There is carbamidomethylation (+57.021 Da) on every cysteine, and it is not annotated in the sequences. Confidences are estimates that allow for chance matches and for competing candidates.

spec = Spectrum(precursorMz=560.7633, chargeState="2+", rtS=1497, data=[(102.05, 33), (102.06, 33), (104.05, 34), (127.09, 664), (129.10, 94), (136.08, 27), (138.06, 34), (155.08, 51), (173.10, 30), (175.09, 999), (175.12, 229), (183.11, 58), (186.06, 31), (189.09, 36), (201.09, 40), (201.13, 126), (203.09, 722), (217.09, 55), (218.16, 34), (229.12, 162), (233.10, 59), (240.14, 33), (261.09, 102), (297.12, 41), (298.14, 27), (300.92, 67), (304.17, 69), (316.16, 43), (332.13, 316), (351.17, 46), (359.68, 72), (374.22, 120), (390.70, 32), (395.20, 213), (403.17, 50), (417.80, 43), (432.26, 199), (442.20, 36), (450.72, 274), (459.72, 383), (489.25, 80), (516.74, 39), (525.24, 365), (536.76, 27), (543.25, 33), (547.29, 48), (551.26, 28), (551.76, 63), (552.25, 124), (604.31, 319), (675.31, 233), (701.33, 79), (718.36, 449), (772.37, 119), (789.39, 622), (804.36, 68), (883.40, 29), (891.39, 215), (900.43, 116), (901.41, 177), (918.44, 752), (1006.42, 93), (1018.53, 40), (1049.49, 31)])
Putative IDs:
* AMEANGDKER	99%
Modifications: none; Monoisotopic mass: 1119.4979 Da; Precursor error: +12.6 ppm; Share of listed intensity explained: 73%; Cleavages seen: 9 of 9; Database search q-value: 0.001; Source protein: Anaerobic ribonucleoside-triphosphate reductase (nrdD, A0AAW9K2U6); Position in protein: 441-450; Species: Carnobacterium maltaromaticum; Cleavage: one end was not made by the enzyme
Assigned peaks:
imm. E	102.06
imm. M	104.05
int. EA-CO	173.10
a2	175.09
y1	175.12
int. EA	201.09
b2	203.09
int. ME-CO	233.10
int. ME	261.09
y2	304.17
b3	332.13
y6-NH3^2	351.17
y6^2	359.68
y7^2	395.20
b4	403.17
y3	432.26
y8-H2O^2	450.72
y8^2	459.72
y9-NH3^2	516.74
y9^2	525.24
y4	547.29
prec-H2O^2	551.76
prec-NH3^2	552.25
y5	604.31
y6-NH3	701.33
y6	718.36
y7-NH3	772.37
y7	789.39
y8-H2O	900.43
y8-NH3	901.41
y8	918.44
y9	1049.49

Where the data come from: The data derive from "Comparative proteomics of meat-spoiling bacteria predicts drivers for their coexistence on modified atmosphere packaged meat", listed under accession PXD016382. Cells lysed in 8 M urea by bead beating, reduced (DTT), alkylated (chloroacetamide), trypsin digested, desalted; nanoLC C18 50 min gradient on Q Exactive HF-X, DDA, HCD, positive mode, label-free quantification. Recorded for this sample: material: bacterial cells; medium: meat simulation medium; time: exponential growth phase. Protease for the digest: trypsin. Setup: Q Exactive HF-X, HCD.